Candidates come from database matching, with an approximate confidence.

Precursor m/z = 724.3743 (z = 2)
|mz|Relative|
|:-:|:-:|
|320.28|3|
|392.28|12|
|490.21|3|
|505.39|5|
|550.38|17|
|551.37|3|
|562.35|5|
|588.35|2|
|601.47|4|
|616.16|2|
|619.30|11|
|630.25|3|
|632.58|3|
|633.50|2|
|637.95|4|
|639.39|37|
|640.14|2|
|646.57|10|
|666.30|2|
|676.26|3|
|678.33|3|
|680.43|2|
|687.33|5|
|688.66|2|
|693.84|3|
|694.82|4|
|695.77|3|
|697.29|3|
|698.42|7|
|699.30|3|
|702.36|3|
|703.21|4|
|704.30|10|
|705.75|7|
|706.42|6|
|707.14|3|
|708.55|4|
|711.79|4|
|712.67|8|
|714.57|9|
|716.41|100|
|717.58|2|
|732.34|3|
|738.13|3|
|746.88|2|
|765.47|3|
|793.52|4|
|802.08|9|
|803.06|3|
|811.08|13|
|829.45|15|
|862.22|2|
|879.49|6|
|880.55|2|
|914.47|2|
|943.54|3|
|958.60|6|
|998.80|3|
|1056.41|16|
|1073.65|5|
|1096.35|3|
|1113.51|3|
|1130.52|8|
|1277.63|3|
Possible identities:
  AVFGDEIPNIGSTK (prob. 0.99)
Modifications: none; Calculated monoisotopic mass: 1446.7355 Da; Explained intensity: 57%; Bond coverage: 7 of 13; Neutral mass: 1446.734 Da; Order not shown by the fragments: A1-V2, E6-I7, P8-N9, G11-K14
Annotation: 392.28 (y4), 505.39 (y5 +I), 716.41 (y7 +PN), 958.60 (y9 +EI), 1073.65 (y10 +D), 1130.52 (y11 +G), 1277.63 (y12 +F), 639.39 (y12++), 490.21 (b5), 732.34 (b7 +EI), 943.54 (b9 +PN), 1056.41 (b10 +I), 698.42 (y7-H2O), 714.57 (b7-H2O), 704.30 (a7), 619.30 (b6 or y6), 829.45 (b8 or y8), 717.58 (y7 isotope)

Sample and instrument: Species listed for the study: Bathymodiolus thermophilus and Bathymodiolus azoricus. Experimental condition: material: gill tissue. Digest: trypsin. MS2 resolution: low (0.5 m/z tolerance).